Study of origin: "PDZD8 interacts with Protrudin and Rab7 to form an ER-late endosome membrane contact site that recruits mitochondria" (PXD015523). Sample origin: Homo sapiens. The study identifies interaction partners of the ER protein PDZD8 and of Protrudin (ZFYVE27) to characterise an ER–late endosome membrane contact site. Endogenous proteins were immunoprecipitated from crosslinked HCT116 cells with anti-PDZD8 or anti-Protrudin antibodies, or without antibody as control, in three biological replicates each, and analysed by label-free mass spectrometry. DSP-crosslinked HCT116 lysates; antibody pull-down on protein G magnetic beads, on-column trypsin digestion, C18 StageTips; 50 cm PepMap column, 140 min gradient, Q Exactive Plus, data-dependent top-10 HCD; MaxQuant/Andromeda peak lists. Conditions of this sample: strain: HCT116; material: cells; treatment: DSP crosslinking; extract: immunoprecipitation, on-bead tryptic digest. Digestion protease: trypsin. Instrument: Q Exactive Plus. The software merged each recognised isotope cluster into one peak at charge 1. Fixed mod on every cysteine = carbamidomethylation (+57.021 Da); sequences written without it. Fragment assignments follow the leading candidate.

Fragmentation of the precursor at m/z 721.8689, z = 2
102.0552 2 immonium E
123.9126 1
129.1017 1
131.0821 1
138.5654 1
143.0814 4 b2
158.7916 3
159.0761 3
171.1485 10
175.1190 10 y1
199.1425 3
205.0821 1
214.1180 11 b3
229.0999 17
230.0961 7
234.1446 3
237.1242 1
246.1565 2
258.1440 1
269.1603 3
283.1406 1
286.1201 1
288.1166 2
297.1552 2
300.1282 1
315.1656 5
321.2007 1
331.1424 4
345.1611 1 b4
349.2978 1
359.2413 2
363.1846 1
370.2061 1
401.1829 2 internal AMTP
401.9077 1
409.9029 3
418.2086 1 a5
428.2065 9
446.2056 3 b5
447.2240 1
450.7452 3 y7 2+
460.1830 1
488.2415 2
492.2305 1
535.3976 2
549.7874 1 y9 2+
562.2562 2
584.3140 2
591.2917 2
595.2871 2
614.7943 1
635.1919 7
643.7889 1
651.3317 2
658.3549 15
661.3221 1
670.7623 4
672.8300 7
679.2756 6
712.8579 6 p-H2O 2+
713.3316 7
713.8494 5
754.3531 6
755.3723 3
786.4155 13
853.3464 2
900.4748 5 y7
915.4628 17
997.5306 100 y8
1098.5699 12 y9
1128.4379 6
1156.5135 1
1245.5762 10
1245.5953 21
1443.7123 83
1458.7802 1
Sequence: AAAMTPPEEELKR - very high, 99%
Chemical formula: C61H103N17O21S
Monoisotopic mass: 1441.7235 Da
Precursor mass error: -0.2 ppm
Share of listed intensity explained: 33%
Bonds covered: 6 of 12
Source protein: Rab3 GTPase-activating protein catalytic subunit (RAB3GAP1, Q15042)
Location: 904-916